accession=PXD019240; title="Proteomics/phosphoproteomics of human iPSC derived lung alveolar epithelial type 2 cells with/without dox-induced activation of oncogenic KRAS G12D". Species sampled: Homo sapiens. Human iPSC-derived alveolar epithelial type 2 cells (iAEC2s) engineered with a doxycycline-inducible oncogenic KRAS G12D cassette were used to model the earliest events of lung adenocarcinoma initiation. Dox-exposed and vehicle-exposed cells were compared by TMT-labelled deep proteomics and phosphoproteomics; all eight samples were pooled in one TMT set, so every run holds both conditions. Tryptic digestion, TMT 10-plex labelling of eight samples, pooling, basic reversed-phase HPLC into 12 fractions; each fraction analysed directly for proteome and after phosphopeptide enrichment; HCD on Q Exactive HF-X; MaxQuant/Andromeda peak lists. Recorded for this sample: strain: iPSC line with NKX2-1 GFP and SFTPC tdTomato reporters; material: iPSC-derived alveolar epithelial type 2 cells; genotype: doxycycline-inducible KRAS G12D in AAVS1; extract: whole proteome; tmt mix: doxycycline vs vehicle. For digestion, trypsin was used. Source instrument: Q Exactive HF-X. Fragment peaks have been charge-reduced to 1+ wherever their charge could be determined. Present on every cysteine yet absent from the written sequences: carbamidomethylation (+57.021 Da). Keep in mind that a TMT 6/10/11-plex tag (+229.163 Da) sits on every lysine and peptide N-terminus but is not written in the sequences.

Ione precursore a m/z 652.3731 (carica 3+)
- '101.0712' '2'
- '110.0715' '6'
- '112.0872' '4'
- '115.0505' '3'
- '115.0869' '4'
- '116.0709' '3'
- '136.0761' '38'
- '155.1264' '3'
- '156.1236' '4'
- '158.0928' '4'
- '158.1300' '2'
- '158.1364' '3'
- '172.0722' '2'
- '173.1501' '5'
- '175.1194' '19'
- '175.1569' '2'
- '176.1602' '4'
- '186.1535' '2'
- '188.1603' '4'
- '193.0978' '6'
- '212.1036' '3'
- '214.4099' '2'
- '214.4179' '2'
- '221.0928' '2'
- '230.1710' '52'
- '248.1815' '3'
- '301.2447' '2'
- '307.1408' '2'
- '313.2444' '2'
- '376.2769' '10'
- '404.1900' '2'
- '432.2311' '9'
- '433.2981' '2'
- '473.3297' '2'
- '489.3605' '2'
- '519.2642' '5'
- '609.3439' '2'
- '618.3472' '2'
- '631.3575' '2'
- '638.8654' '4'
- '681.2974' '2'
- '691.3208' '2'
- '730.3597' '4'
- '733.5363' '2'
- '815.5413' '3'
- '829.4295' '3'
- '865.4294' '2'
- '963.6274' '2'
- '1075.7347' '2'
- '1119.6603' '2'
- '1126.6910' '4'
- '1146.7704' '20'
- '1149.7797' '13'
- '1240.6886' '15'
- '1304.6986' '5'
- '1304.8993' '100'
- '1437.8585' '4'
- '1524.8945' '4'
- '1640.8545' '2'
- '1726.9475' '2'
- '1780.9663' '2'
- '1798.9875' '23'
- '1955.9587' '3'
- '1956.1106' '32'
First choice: SDSPNVYTEKK (0.99)
Formula: C78[13C]12H146N17[15N]3O27
Explained intensity: 27%
Source protein: Cell cycle progression protein 1 (CCPG1, Q9ULG6)
Location: 412-422
Species: Homo sapiens
Annotated peaks: 376.2769 y1; 733.5363 y2; 963.6274 y4; 1126.6910 y5; 432.2311 b2; 519.2642 b3; 730.3597 b5; 829.4295 b6; 136.0761 immonium Y; 230.1710 intact tag